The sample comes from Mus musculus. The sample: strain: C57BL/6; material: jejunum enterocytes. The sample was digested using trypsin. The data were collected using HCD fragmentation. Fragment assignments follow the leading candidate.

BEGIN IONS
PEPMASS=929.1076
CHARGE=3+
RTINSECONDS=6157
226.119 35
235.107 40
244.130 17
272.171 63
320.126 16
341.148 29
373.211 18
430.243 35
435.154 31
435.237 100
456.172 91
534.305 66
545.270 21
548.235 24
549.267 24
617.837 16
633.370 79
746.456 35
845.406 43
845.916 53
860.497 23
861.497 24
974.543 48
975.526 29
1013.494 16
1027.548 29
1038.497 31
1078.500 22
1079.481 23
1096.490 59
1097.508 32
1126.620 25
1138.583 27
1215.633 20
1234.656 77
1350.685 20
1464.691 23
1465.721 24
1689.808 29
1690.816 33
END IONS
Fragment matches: 272.171 (y2 +PR) | 435.237 (y3 +Y) | 534.305 (y4 +V) | 633.370 (y5 +V) | 746.456 (y6 +L) | 860.497 (y7 +N) | 974.543 (y8 +N) | 1234.656 (y10 +PY) | 617.837 (y10(2+)) | 1464.691 (y12 +DD) | 1689.808 (y14 +PQ) | 845.406 (y14(2+)) | 320.126 (b3 +DFG) | 435.154 (b4 +D) | 548.235 (b5 +L) | 1096.490 (b10) | 1078.500 (b10-H2O) | 1079.481 (b10-NH3) | 235.107 (a2) | 226.119 (internal PQ) | 341.148 (internal PQD) | 456.172 (internal PQDD) | 861.497 (y7 13C) | 1690.816 (y14 13C)
Ranked matches:
  DFGDLSFTNVPQDDPYNNLVVYPR (prob. 99%)
Modifications: none | Precursor error: -0.8 ppm | Intensity explained: 71% | Cleavages seen: 13 of 23 | Protein match: Arginase-2, mitochondrial (Arg2, O08691) | Location: 67-90 | Taxon: Mus musculus | Residues the ladder does not order: D1-G3, S6-V10, P11-Q12, P15-Y16, P23-R24